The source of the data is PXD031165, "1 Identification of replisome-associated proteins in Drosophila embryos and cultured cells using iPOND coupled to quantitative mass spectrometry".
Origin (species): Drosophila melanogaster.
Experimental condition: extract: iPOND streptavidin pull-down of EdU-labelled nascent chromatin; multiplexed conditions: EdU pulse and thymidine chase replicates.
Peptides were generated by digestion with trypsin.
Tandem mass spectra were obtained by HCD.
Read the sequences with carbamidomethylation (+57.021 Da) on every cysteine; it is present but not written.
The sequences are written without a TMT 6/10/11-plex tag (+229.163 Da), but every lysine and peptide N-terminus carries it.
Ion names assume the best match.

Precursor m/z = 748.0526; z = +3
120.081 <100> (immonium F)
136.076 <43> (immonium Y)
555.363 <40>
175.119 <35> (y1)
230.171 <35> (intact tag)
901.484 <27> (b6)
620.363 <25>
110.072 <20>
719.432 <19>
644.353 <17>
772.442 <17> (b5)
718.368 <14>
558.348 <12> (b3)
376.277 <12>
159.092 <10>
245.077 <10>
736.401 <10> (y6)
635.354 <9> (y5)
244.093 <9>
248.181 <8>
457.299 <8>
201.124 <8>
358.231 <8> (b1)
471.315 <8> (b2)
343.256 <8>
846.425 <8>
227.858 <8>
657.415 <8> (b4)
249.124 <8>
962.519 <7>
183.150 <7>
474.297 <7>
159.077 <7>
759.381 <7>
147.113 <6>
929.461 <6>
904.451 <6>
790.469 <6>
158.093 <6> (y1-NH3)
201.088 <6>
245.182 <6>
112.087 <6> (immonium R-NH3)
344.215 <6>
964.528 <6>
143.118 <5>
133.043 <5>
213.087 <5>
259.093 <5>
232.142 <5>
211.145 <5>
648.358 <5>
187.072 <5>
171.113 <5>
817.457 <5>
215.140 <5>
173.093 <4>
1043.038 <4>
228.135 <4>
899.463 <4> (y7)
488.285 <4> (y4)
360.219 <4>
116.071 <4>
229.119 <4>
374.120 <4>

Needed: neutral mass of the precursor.
Applying (m/z − 1.00728) × 3 yields 2241.136 Da.

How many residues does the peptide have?
Residues: 17.

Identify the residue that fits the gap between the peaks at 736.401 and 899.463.
The residue matching the gap of 163.062 is tyrosine (Y), residue mass 163.063.

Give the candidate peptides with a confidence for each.
QLSVDELAEEYTFALER (very strong, 99%)

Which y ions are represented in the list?
y1, y4, y5, y6 and y7.

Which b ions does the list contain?
b1, b2, b3, b4, b5 and b6.